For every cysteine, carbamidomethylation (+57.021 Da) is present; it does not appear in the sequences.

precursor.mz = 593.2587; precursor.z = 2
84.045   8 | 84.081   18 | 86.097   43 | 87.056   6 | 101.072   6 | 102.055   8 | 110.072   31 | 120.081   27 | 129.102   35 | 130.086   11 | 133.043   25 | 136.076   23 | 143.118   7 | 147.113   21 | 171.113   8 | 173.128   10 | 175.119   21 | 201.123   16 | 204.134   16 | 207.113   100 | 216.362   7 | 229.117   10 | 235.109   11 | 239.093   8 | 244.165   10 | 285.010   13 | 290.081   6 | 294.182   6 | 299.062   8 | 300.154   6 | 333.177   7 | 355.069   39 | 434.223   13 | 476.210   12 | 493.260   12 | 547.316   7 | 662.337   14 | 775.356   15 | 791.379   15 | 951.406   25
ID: SFCEDLTEGK, 0.99
Molecular formula: C49H76N12O20S; Calculated monoisotopic mass: 1184.5020 Da; Error: +0.8 ppm; Intensity explained: 65%; Bonds covered: 8 of 9; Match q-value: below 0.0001; Organism: Mus musculus; Precursor neutral mass: 1184.503 Da
Explained peaks: y1 (147.113) | y2 (204.134) | y3 (333.177) | y4 (434.223) | y5 (547.316) | y6 (662.337) | y7 (791.379) | y8 (951.406) | y8++ (476.210) | b2 (235.109) | y1-H2O (129.102) | y1-NH3 (130.086) | a2 (207.113) | int(DL-CO) (201.123) | int(DL) (229.117) | int(CE) (290.081) | imm E-H2O (84.045) | imm K-NH3 (84.081) | imm L/I (86.097) | imm E (102.055) | imm F (120.081) | imm C(cam) (133.043)

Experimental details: The sample was prepared from Mus musculus. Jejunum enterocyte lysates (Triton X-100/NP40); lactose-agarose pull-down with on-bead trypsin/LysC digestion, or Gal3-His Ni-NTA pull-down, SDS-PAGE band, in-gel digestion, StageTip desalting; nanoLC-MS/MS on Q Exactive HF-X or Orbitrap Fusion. Recorded for this sample: strain: C57BL/6; material: jejunum enterocytes. Enzymatic digestion was performed using trypsin. Fragmentation was carried out by HCD.